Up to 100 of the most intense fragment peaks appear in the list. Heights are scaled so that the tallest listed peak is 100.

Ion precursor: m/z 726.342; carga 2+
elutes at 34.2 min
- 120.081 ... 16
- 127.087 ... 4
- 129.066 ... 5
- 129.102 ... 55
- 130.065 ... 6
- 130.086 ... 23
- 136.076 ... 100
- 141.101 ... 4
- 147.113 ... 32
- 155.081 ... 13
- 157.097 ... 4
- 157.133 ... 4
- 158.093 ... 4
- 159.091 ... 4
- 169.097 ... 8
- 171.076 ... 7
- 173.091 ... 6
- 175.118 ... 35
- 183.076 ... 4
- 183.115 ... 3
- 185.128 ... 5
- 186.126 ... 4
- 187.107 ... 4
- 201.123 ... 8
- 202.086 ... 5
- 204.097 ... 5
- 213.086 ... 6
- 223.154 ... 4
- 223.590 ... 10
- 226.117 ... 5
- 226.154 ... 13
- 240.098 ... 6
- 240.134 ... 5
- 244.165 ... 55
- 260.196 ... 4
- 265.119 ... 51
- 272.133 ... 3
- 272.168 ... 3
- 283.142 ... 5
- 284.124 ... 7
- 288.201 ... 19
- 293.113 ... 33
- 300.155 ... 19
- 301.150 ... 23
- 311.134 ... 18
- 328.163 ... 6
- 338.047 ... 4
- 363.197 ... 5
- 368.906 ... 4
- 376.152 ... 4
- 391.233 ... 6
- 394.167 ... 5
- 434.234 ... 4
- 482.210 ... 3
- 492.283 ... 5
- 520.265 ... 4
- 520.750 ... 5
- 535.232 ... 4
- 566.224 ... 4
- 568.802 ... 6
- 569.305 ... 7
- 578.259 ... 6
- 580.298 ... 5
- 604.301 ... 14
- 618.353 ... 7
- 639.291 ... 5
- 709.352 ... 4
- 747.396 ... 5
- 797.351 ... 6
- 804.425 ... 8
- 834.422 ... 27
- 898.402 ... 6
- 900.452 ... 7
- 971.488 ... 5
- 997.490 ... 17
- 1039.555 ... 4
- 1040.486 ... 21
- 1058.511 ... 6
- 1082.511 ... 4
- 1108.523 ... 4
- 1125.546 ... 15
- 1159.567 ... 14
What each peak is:
y1 +K 147.113
y2 +P 244.165
y3 +F 391.233
y4 +T 492.283
y8 900.452
y9 +A 971.488
y10 +S 1058.511
y11 +T 1159.567
y11^2 580.298
b2 +YE 293.113
b3 +T 394.167
y1-H2O 129.102
y1-NH3 130.086
y2-H2O 226.154
b3-H2O 376.152
a2 265.119
immonium F 120.081
immonium Y 136.076
Top candidate: YETSAGN[+0.9840]HVTFPK (95%)
Mods: deamidation on N7
Monoisotopic mass: 1450.6729 Da
Protein: Serine/threonine-protein kinase 31 (Stk31, Q99MW1)
Organism: Mus musculus
Stretches of unproven order: Y1-E2, G6-V9

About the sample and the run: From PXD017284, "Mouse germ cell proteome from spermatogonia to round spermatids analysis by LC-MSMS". The sample under study is from Mus musculus. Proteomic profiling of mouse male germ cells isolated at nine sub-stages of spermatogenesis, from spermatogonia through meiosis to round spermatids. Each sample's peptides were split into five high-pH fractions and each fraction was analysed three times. Sample details: material: male germ cells; time: round spermatids; fraction: fraction 1. For digestion, trypsin was used. The measurements used Q Exactive HF as the mass spectrometer and HCD for fragmentation.